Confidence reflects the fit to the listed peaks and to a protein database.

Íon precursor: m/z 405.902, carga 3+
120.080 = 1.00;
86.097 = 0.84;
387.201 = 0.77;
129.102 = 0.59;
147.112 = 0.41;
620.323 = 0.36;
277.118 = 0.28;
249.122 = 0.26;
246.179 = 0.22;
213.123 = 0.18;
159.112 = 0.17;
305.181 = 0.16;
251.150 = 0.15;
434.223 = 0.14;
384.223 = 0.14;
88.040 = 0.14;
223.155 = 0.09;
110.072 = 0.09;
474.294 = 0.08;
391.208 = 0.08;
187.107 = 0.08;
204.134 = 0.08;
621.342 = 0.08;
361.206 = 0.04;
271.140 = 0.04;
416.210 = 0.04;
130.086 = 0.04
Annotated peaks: imm L/I (86.10), y1-H2O+ (129.10), y1-NH3+ (130.09), y1+ (147.11), y2-NH3+ (187.11), y2+ (204.13), internal NGV (271.14), y3+ (305.18), b4+ (384.22), y4-H2O+ (416.21), y4+ (434.22), y6+ (620.32)
ID: LNGVLVSVETGK (almost certain)
Calculated mass: 1214.6871 Da
Bond coverage: 6 of 11
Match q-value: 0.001
Order not shown by the fragments: L1-V4, L5-V6, S7-V8

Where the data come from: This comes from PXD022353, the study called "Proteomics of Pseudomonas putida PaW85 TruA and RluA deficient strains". Sample source (organism): Pseudomonas putida KT2440. Recorded for this sample: strain: PaW85 (KT2440 isogenic); material: whole cells; genotype: rluA deletion; medium: M9 glucose + casamino acids; time: mid-log phase. Enzyme used for proteolysis: trypsin. The instrument used was LTQ Orbitrap XL.